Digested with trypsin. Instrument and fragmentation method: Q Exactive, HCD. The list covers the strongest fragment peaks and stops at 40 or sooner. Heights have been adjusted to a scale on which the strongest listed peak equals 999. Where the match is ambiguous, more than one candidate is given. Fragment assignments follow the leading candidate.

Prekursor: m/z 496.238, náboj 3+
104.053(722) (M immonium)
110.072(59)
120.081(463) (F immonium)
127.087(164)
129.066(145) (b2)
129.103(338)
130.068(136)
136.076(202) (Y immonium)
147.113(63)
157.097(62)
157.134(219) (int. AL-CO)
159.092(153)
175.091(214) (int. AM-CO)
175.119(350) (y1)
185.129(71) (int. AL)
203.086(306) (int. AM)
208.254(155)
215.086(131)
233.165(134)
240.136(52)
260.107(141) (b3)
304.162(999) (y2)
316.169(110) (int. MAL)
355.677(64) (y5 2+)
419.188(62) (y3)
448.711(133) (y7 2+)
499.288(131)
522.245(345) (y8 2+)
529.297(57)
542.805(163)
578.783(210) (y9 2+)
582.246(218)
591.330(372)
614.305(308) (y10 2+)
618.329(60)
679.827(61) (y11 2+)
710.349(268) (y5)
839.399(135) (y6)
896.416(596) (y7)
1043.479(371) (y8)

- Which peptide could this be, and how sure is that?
  GAMALFGEKYDER
Confidence in the match: high, 99%